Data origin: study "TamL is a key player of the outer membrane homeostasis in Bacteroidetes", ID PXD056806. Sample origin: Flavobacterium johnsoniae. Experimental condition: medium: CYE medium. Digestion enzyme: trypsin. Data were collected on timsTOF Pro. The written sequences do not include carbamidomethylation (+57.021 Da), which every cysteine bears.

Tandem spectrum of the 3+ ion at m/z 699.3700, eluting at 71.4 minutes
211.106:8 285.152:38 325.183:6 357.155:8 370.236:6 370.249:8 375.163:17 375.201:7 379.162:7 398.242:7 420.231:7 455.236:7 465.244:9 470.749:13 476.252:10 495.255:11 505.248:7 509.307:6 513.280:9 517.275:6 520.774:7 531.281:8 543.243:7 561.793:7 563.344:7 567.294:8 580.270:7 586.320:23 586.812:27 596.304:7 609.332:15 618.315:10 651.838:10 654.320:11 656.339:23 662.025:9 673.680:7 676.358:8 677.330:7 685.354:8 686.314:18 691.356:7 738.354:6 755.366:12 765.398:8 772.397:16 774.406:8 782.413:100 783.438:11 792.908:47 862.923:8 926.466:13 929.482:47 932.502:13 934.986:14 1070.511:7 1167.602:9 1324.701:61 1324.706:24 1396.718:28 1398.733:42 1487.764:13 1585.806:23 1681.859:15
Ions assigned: 211.106 is b2-NH3, 285.152 is b3, 325.183 is internal-INP, 375.163 is internal-NPY, 375.201 is internal-NLF, 398.242 is b4, 465.244 is y8++, 495.255 is b5-NH3, 513.280 is y9-NH3++, 609.332 is b6, 656.339 is internal-PYPANL, 685.354 is y6, 755.366 is b7-NH3, 765.398 is y7-NH3, 772.397 is b7, 782.413 is y7, 792.908 is y14++, 926.466 is y17-NH3++, 929.482 is y8, 934.986 is y17++, 1167.602 is b11, 1324.701 is y12, 1487.764 is y13
Matches: {"NLGINPYPANLFPVNHTSK": 0.99}
Modifications: none | Chemical formula: C96H146N26O27 | Calculated mass: 2095.0851 Da | Explained intensity: 52% | Cleavages seen: 9 of 18 | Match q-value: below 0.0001 | Organism: Flavobacterium johnsoniae | Measured neutral mass: 2095.088 Da | Order not fixed by the main ion series: N1-L2, P8-L11, V14-K19